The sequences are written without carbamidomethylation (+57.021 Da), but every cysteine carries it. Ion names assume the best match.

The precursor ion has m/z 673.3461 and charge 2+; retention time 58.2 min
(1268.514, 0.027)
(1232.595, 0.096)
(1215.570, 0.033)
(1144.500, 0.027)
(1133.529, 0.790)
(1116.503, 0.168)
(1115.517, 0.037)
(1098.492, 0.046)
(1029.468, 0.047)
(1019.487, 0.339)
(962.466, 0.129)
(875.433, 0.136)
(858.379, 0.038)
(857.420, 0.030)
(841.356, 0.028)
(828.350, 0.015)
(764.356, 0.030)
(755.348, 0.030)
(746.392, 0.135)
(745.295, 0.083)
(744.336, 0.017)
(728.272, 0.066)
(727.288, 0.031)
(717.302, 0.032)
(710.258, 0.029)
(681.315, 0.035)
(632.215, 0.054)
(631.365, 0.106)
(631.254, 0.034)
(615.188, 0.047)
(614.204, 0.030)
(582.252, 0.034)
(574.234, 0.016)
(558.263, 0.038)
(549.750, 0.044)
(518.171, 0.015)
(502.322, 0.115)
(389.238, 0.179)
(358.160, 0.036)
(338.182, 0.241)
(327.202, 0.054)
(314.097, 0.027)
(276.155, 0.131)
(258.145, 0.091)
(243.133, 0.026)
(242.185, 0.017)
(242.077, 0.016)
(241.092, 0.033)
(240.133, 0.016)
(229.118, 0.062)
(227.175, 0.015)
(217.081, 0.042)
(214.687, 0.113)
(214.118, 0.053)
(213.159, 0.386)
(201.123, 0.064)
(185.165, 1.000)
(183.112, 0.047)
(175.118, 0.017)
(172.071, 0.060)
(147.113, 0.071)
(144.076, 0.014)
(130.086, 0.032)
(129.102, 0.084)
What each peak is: 147.113 y1 +K; 276.155 y2 +E; 389.238 y3 +I; 502.322 y4 +I; 631.365 y5 +E; 746.392 y6 +D; 875.433 y7 +E; 962.466 y8 +S; 1019.487 y9 +G; 1133.529 y10 +N; 1232.595 y11 +V; 213.159 b2 +IV; 327.202 b3 +N; 129.102 y1-H2O; 130.086 y1-NH3; 258.145 y2-H2O; 857.420 y7-H2O; 1115.517 y10-H2O; 1116.503 y10-NH3; 558.263 y10-H2O²⁺; 1215.570 y11-NH3; 185.165 a2; 144.076 int(NG-CO); 172.071 int(NG); 214.118 int(VN); 217.081 int(SE); 227.175 int(II); 243.133 int(EI); 358.160 int(DEI)
Proposed peptide: IVNGSEDEIIEK
Estimated confidence: almost certain, 99%
Calculated mass: 1344.6773 Da
Precursor error: +0.3 ppm
Intensity explained: 75%
Bonds covered: 11 of 11
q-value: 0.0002
From protein: 5-methyltetrahydropteroyltriglutamate--homocysteine methyltransferase (metE, B9L8D5)
Position in protein: 165-176
Observed mass: 1344.678 Da
Residues whose order the peaks leave open: none

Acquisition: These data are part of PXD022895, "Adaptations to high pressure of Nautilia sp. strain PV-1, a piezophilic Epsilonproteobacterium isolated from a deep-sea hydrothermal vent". Sample species: Nautilia sp. PV-1. Experimental condition: strain: PV-1; material: cells; genome: NZ_CP026530. For digestion, trypsin was used. Acquisition was done on Q Exactive HF.